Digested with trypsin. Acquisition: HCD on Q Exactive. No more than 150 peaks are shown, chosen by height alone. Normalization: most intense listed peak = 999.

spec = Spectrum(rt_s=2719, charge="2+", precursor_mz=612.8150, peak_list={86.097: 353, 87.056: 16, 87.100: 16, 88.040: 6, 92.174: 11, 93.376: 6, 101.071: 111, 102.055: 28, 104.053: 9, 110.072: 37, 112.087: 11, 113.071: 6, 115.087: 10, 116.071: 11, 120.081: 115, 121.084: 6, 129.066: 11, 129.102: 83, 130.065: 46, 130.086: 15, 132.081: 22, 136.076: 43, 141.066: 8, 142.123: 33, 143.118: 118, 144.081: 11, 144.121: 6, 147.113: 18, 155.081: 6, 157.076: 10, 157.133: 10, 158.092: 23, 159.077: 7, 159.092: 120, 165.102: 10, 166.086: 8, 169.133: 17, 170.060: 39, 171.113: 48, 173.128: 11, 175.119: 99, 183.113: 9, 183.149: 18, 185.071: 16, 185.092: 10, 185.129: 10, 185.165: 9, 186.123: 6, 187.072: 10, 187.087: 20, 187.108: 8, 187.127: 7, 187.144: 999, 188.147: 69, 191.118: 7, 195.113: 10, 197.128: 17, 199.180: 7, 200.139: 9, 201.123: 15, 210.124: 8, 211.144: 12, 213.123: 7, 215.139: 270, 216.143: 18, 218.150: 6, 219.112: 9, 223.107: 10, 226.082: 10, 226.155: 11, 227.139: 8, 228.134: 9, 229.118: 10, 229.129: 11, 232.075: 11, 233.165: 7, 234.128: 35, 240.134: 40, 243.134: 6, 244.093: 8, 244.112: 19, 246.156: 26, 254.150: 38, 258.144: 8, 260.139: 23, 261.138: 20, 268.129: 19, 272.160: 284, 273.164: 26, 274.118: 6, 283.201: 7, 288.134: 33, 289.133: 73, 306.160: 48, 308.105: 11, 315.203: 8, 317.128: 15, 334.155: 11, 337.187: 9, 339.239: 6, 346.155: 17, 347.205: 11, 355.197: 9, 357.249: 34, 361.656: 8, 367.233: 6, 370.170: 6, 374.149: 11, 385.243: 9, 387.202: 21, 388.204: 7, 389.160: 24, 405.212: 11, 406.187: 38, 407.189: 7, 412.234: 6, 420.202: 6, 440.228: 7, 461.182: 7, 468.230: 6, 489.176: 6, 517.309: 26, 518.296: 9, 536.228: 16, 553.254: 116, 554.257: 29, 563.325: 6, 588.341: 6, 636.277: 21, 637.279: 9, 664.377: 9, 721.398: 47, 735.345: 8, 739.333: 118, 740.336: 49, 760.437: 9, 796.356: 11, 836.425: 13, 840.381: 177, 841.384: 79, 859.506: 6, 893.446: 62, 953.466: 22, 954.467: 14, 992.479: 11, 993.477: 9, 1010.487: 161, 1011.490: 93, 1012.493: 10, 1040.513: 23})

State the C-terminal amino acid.
Arginine, i.e. R.

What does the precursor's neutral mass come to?
1223.615 Da, the result of (m/z minus 1.00728) times 2.

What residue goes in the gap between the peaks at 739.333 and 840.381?
Gap 101.048: threonine (T), residue mass 101.048.

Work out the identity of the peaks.
- 175.119: y1
- 246.156: y2
- 406.187: y3
- 553.254: y4
- 739.333: y5
- 370.170: y5++
- 840.381: y6
- 953.466: y7
- 1010.487: y8
- 215.139: b2
- 272.160: b3
- 385.243: b4
- 158.092: y1-NH3
- 229.129: y2-NH3
- 389.160: y3-NH3
- 536.228: y4-NH3
- 361.656: y5-NH3++
- 468.230: y7-H2O++
- 992.479: y8-H2O
- 197.128: b2-H2O
- 254.150: b3-H2O
- 367.233: b4-H2O
- 187.144: a2
- 357.249: a4
- 143.118: internal-LG-CO
- 171.113: internal-LG
- 232.075: internal-C(+57.02)A
- 260.139: internal-TW-CO
- 288.134: internal-TW
- 306.160: internal-WF-CO
- 308.105: internal-FC(+57.02)
- 334.155: internal-WF
- 86.097: imm. L/I
- 112.087: imm. R-NH3
- 120.081: imm. F
- 159.092: imm. W
- 87.100: imm. L/I 13C
- 121.084: imm. F 13C
- 144.121: internal-LG-CO 13C
- 188.147: a2 13C
- 216.143: b2 13C
- 273.164: b3 13C
- 407.189: y3 13C
- 554.257: y4 13C
- 740.336: y5 13C
- 841.384: y6 13C
- 954.467: y7 13C
- 993.477: y8-H2O 13C
- 1011.490: y8 13C
- 1012.493: y8 13C2

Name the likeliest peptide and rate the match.
* TLGLTWFC(+57.02)AR (confidence 99%)

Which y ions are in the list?
y1, y2, y3, y4, y5, y6, y7 and y8.

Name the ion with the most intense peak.
m/z 187.144, ion a2, the first 2 residues (TL), charge 1+, minus CO.

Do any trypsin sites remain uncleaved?
No site was missed.